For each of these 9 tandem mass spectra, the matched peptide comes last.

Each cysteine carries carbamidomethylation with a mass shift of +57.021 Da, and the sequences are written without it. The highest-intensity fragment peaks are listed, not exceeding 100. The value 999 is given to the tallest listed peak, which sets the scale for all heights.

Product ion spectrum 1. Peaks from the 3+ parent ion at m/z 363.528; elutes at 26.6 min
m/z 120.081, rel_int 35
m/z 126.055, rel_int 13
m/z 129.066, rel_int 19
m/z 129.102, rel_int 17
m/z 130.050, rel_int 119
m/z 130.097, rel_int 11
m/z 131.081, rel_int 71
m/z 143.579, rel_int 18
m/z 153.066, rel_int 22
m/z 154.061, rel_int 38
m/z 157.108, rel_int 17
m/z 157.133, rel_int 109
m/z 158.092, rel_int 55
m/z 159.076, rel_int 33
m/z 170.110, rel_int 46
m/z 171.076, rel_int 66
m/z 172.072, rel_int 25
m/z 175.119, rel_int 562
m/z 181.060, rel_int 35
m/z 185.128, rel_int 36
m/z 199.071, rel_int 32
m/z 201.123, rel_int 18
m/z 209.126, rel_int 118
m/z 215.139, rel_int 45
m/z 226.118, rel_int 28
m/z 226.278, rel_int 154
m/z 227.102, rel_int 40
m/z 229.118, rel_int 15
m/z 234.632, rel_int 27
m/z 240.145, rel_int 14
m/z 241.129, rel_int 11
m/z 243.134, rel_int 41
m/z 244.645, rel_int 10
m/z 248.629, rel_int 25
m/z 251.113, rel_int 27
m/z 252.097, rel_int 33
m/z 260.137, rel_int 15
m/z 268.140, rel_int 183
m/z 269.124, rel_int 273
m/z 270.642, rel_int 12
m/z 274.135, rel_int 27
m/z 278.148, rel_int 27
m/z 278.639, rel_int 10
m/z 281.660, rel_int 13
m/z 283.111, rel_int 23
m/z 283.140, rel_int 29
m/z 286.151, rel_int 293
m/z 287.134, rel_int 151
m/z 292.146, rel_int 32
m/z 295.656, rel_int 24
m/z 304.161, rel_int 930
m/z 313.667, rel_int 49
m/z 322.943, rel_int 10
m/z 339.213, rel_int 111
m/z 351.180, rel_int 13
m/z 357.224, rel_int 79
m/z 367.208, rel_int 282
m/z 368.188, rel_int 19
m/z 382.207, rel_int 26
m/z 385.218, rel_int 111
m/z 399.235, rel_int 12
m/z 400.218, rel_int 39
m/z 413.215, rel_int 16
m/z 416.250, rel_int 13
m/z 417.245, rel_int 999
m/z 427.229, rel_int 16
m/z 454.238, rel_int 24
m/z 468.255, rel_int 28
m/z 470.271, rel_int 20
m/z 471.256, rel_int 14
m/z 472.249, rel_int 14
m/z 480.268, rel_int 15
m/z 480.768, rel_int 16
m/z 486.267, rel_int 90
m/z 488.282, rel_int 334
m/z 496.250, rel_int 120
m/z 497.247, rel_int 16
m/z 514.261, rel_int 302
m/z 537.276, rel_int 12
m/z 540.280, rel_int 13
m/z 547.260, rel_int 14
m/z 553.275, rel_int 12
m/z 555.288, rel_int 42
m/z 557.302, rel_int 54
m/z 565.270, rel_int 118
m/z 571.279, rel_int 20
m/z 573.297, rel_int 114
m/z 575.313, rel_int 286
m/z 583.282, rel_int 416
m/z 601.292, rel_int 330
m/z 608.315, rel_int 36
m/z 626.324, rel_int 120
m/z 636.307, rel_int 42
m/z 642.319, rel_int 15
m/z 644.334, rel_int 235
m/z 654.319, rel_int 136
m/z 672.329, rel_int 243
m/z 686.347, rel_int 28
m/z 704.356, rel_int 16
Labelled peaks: {"175.119": "y1", "304.161": "y2", "417.245": "y3", "209.126": "y3++", "488.282": "y4", "244.645": "y4++", "575.313": "y5", "704.356": "y6", "480.268": "y8++", "286.151": "b2", "143.579": "b2++", "385.218": "b3", "514.261": "b4", "601.292": "b5", "672.329": "b6", "157.108": "y1-H2O", "158.092": "y1-NH3", "287.134": "y2-NH3", "399.235": "y3-H2O", "400.218": "y3-NH3", "470.271": "y4-H2O", "471.256": "y4-NH3", "557.302": "y5-H2O", "686.347": "y6-H2O", "268.140": "b2-H2O", "269.124": "b2-NH3", "367.208": "b3-H2O", "368.188": "b3-NH3", "496.250": "b4-H2O", "248.629": "b4-H2O++", "583.282": "b5-H2O", "292.146": "b5-H2O++", "654.319": "b6-H2O", "357.224": "a3", "486.267": "a4", "573.297": "a5", "644.334": "a6", "131.081": "internal SA-CO", "157.133": "internal AI-CO", "159.076": "internal SA", "185.128": "internal AI", "201.123": "internal VE-CO", "215.139": "internal IE-CO", "229.118": "internal VE", "243.134": "internal IE", "472.249": "internal RVES", "480.768": "y8++ isotope"}
Call: ERVESAIER (0.99)
Matched intensity: 81%

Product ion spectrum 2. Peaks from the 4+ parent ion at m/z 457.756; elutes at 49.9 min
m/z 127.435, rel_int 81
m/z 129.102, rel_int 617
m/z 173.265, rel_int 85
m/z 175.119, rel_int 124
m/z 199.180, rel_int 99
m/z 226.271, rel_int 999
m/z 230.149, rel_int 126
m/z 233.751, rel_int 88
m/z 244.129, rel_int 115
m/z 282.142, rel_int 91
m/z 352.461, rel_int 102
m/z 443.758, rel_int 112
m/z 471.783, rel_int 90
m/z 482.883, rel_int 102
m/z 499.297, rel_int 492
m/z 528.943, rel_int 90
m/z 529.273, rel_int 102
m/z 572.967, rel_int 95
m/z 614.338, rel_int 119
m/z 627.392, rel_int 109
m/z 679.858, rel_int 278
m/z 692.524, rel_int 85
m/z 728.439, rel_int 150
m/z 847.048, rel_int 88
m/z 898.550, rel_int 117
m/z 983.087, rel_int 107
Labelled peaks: {"175.119": "y1", "499.297": "y4", "627.392": "y5", "728.439": "y6", "898.550": "y8", "614.338": "y11++", "679.858": "y12++", "199.180": "a2"}
Call: ILDKMEEAGLTKPVQR (0.90)
Matched intensity: 32%

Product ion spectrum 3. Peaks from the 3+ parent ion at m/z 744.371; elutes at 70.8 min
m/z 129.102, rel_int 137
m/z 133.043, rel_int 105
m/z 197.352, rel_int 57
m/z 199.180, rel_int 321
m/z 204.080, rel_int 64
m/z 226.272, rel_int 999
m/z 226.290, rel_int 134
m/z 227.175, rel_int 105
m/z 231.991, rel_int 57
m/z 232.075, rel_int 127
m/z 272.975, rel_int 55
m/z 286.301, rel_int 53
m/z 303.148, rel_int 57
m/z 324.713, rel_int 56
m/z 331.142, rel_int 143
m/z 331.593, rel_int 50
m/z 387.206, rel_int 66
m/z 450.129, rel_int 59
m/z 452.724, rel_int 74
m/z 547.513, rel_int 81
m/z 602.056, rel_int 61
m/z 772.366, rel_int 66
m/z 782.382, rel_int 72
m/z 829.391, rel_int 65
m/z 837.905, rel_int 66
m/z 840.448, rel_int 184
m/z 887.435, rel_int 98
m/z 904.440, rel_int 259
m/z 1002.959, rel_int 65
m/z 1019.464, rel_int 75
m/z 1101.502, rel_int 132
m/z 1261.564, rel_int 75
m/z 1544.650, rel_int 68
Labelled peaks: {"904.440": "y8", "452.724": "y8++", "1019.464": "y9", "1261.564": "y11", "837.905": "y15++", "887.435": "y16++", "1002.959": "y18++", "227.175": "b2", "387.206": "b3", "129.102": "y1-H2O", "829.391": "y15-NH3++", "199.180": "a2", "331.142": "internal CAV", "133.043": "imm C(cam)"}
Call: LICAVGDKINQDPDM(ox)GDLLK (0.90)
Matched intensity: 40%

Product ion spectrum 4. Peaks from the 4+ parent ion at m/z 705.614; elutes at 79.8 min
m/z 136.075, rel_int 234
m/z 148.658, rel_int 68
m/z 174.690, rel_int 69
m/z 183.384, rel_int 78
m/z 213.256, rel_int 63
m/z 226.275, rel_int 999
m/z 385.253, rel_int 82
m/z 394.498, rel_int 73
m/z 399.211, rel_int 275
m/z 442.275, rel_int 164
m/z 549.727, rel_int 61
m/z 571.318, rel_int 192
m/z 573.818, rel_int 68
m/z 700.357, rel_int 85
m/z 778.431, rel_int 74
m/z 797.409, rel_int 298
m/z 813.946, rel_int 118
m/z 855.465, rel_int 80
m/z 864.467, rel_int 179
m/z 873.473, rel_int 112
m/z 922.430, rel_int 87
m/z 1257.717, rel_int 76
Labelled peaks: {"385.253": "y3", "442.275": "y4", "571.318": "y5", "700.357": "y6", "797.409": "y7", "399.211": "y7++", "873.473": "b16++", "778.431": "b14-H2O++", "813.946": "b15-H2O++", "864.467": "b16-H2O++", "136.075": "imm Y"}
Call: EGISISHPCRPLLIATYNPEEGPLR (0.90)
Matched intensity: 51%

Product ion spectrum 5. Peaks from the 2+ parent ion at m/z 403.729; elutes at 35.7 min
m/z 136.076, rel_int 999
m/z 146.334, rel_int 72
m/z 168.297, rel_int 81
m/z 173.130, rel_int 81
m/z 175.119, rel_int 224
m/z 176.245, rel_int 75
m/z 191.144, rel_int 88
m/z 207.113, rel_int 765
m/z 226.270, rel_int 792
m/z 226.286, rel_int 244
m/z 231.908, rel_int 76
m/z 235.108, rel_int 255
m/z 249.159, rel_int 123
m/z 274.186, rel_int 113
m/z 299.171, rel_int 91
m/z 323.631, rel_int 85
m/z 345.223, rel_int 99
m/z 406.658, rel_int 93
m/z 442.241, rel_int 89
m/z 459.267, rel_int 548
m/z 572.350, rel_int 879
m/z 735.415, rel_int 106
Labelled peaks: {"175.119": "y1", "274.186": "y2", "345.223": "y3", "459.267": "y4", "572.350": "y5", "735.415": "y6", "235.108": "b2", "442.241": "y4-NH3", "207.113": "a2", "299.171": "internal INA", "136.076": "imm Y"}
Call: AYINAVR (0.99)
Matched intensity: 70%

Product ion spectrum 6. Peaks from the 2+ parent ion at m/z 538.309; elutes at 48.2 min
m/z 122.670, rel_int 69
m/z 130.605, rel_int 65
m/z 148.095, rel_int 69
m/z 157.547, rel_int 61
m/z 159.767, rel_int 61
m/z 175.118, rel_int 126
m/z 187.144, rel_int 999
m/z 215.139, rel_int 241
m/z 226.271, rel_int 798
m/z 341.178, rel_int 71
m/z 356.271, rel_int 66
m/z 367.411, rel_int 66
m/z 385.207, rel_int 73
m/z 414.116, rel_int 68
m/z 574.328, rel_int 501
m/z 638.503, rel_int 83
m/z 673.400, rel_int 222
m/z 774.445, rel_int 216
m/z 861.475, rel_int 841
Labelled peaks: {"175.118": "y1", "574.328": "y6", "673.400": "y7", "774.445": "y8", "861.475": "y9", "215.139": "b2", "385.207": "b4-H2O", "187.144": "a2"}
Call: TLSTVGASALR (0.99)
Matched intensity: 69%

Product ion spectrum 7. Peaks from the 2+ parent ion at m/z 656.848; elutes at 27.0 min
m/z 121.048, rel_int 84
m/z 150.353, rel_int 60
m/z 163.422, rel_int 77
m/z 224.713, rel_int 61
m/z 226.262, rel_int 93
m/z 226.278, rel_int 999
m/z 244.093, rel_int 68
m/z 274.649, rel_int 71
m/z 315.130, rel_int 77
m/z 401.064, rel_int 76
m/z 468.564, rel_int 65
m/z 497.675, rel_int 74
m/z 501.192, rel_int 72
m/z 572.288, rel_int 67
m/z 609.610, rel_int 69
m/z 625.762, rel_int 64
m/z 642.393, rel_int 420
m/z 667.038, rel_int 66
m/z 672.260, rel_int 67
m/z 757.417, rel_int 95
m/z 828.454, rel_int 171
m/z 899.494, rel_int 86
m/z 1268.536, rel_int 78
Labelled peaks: {"642.393": "y5", "757.417": "y6", "828.454": "y7", "899.494": "y8", "315.130": "internal ANE"}
Call: VANEAADPELRK (0.90)
Matched intensity: 28%

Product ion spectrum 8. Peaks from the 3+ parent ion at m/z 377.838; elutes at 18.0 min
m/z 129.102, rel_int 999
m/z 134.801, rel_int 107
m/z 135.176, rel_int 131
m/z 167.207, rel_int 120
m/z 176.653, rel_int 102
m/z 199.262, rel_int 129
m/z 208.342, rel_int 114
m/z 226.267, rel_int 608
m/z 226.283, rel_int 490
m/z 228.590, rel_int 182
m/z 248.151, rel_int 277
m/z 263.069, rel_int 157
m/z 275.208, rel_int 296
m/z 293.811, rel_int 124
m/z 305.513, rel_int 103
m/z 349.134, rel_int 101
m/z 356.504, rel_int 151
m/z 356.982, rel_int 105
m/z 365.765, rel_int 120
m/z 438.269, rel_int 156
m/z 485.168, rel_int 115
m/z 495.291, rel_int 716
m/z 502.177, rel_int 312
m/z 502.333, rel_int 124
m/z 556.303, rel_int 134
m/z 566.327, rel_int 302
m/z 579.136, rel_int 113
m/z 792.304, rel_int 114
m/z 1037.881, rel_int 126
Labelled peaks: {"275.208": "y2", "438.269": "y3", "495.291": "y4", "248.151": "y4++", "566.327": "y5", "263.069": "b2", "129.102": "y1-H2O", "502.177": "b5-CH4SO", "356.504": "parent-CH4SO+++"}
Call: M(ox)DSDTAGYKK (0.99)
Matched intensity: 51%

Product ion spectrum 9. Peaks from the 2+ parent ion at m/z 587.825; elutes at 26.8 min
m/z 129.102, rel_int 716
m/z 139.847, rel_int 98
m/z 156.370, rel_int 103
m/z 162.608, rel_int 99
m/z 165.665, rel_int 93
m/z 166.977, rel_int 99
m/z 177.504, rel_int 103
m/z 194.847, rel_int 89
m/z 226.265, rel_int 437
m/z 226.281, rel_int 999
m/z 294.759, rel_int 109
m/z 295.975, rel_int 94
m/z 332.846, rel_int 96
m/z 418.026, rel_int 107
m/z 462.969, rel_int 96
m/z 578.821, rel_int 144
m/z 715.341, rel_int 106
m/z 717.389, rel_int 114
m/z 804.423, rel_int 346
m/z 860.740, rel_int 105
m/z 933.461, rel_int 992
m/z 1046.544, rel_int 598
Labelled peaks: {"717.389": "y7", "804.423": "y8", "933.461": "y9", "1046.544": "y10", "578.821": "parent-H2O++"}
Call: KLESAATVAER (0.90)
Matched intensity: 38%

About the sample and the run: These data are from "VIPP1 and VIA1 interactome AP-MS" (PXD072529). The study covers Synechocystis sp. PCC 6803 and Chlamydomonas reinhardtii. The sample: extract: co-immunoprecipitation eluate, in-gel trypsin digest. The proteins underwent trypsin digestion. Fragmentation was carried out by HCD.